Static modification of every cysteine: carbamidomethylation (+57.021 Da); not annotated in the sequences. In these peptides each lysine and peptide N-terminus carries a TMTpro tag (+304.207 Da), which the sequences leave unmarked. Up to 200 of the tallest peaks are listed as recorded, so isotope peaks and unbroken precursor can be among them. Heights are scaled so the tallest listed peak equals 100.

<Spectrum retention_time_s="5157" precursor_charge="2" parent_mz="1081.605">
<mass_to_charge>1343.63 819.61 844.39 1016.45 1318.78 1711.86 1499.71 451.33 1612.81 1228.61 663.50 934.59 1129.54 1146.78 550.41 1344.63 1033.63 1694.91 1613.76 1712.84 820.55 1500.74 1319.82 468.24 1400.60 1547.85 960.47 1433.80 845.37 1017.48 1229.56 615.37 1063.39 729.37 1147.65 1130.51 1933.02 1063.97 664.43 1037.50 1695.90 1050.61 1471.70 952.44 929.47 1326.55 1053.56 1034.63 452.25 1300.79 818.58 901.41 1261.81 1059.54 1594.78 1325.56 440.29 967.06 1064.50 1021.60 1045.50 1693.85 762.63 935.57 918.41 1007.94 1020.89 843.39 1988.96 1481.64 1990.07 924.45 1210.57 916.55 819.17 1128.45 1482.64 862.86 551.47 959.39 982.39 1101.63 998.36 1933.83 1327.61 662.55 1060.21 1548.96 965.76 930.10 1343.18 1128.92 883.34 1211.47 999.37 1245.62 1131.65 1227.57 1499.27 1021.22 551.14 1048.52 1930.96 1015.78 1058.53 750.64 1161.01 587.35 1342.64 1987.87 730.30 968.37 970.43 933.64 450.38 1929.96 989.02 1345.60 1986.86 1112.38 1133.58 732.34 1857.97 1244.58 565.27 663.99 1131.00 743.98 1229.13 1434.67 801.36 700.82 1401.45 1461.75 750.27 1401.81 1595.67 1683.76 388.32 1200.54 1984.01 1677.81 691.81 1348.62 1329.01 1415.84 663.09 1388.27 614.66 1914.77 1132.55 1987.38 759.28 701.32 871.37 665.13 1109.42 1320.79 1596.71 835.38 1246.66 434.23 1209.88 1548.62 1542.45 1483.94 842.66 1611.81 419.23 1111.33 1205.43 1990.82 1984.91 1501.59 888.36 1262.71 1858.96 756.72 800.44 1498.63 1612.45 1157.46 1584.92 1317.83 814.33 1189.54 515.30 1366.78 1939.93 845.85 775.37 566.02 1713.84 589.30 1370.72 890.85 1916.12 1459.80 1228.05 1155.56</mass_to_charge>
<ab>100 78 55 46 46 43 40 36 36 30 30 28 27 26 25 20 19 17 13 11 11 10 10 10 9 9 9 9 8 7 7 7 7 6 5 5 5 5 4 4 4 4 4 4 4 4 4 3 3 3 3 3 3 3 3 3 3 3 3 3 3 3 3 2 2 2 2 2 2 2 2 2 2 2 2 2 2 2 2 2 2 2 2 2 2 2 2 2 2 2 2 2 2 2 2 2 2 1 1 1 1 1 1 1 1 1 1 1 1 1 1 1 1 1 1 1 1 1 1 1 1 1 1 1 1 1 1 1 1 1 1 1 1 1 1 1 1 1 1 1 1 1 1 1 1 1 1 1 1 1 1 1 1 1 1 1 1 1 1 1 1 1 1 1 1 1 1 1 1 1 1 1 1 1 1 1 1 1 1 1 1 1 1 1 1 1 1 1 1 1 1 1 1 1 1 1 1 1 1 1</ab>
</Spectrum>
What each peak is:
451.33,y1 +K
550.41,y2 +V
663.50,y3 +I
762.63,y4 +V
819.61,y5 +G
934.59,y6 +D
1033.63,y7 +V
1146.78,y8 +I
1261.81,y9 +D
1318.78,y10 +G
1433.80,y11 +D
1547.85,y12 +N
1694.91,y13 +F
468.24,b1 +Y
615.37,b2 +F
729.37,b3 +N
844.39,b4 +D
901.41,b5 +G
1016.45,b6 +D
1129.54,b7 +I
1228.61,b8 +V
1343.63,b9 +D
1400.60,b10 +G
1499.71,b11 +V
1612.81,b12 +I
1711.86,b13 +V
1300.79,y10-H2O
1325.56,b9-H2O
1326.55,b9-NH3
1481.64,b11-H2O
1594.78,b12-H2O
1693.85,b13-H2O
440.29,a1
1471.70,a11
452.25,y1 iso1
730.30,b3 iso1
820.55,y5 iso1
845.37,b4 iso1
935.57,y6 iso1
1017.48,b6 iso1
1034.63,y7 iso1
1130.51,b7 iso1
1147.65,y8 iso1
1262.71,y9 iso1
1319.82,y10 iso1
1327.61,b9-NH3 iso1
1344.63,b9 iso1
1401.45,b10 iso1
1434.67,y11 iso1
1482.64,b11-H2O iso1
1500.74,b11 iso1
1595.67,b12-H2O iso1
1613.76,b12 iso1
1695.90,y13 iso1
1712.84,b13 iso1
Top hit: YFNDGDIVDGVIVK
Estimated confidence: 99%
Mods: only the fixed ones; Molecular formula: C87[13C]14H158N18[15N]4O29; Theoretical neutral mass: 2161.1916 Da; Bonds covered: 13 of 13; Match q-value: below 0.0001; Measured neutral mass: 2161.195 Da

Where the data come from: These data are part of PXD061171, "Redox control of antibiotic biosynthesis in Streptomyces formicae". Species sampled: Streptomyces formicae. Recorded for this sample: material: whole-cell biomass; medium: SFM agar; time: 5 days growth. The protease here was trypsin. Acquired on Orbitrap Eclipse with CID. Low-resolution MS/MS; allow 0.5 m/z on fragment masses.